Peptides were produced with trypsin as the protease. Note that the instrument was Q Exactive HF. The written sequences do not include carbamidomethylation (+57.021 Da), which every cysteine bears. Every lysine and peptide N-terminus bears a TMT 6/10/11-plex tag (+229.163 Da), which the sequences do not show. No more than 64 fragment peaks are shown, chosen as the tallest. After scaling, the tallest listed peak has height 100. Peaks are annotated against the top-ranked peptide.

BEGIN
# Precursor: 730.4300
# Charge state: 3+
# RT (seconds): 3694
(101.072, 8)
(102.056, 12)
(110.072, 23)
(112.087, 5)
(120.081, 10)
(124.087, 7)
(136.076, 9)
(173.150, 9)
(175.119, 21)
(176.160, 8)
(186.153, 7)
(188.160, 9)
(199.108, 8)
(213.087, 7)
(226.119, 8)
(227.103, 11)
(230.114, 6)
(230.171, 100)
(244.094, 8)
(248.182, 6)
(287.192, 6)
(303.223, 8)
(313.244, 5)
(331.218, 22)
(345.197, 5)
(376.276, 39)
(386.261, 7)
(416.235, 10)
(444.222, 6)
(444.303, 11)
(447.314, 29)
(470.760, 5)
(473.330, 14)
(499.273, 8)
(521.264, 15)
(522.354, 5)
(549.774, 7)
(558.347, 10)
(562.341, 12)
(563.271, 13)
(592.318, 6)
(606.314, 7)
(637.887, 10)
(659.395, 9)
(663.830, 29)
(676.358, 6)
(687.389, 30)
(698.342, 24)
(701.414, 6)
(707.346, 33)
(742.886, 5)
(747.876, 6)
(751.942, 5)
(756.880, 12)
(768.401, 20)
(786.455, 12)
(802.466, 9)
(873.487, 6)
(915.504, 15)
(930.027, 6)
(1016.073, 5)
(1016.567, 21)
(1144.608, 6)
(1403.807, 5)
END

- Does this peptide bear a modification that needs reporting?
  Nope.

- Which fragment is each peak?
  376.276 is y1+ | 447.314 is y2+ | 562.341 is y3+ | 637.887 is y9++ | 1403.807 is y10+ | 751.942 is y11++ | 873.487 is y13++ | 930.027 is y14++ | 331.218 is b1+ | 444.303 is b2+ | 558.347 is b3+ | 687.389 is b4+ | 786.455 is b5+ | 915.504 is b6+ | 1144.608 is b8+ | 701.414 is y4-NH3+ | 802.466 is y5-NH3+ | 303.223 is a1+ | 659.395 is a4+ | 444.222 is int. TRDA | 101.072 is imm. Q | 102.056 is imm. E | 112.087 is imm. R-NH3 | 230.171 is tag ion

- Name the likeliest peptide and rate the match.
  TINEVETQILTRDAK (90%)